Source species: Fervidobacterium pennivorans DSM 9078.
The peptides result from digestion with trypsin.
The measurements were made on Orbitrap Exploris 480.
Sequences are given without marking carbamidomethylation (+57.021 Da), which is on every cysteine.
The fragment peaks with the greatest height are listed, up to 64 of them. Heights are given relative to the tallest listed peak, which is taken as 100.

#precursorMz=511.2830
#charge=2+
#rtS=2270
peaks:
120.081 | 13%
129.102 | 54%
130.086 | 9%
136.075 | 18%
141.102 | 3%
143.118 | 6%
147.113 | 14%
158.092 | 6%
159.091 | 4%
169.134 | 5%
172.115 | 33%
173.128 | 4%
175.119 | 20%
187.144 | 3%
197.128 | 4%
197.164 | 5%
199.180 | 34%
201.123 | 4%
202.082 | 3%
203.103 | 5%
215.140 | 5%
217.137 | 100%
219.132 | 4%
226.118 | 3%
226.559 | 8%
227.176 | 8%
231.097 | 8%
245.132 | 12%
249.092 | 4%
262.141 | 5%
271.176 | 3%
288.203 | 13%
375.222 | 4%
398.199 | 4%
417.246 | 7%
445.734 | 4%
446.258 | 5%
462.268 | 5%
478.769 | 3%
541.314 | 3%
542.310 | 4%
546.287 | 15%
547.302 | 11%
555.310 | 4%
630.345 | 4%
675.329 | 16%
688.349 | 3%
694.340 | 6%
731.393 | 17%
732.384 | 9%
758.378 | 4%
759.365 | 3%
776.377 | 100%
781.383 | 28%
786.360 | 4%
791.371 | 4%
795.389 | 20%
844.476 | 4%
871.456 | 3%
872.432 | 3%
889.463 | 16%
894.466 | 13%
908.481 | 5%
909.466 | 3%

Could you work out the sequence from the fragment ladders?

The precursor's neutral mass is 1020.551 Da, given m/z 511.2830 and charge 2+.

y series, C-terminal residue first, counted from water plus a proton (19.018):
y1 147.113: +128.095 = K
y2 262.141: +115.028 = D
y3 375.222: +113.081 = L/I
y4 446.258: +71.036 = A
y5 547.302: +101.044 = T
y6 694.340: +147.038 = M(+15.99)
y7 795.389: +101.049 = T
y8 908.481: +113.092 = L/I
MH+ - last y ion: 113.08 = L/I

The match is the peptide LLTM[Oxidation]TALDK. Its calculated mass is 1020.553 Da. These steps cannot tell L from I.

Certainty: 99%
Peak labels:
129.102  y1-H2O
130.086  y1-NH3
147.113  y1
199.180  a2
227.176  b2
262.141  y2
375.222  y3
398.199  y7++
445.734  y8-H2O++
446.258  y4
547.302  y5
630.345  y6-CH4SO
694.340  y6
731.393  y7-CH4SO
795.389  y7
844.476  y8-CH4SO
908.481  y8
Likely co-fragmented peptide: MITEEELR, 2+, precursor 510.75. Ions: y1 175.119, b2 245.132, y2 288.203, y3 417.246, y4 546.287, y5 675.329, y6 776.377, y7 889.463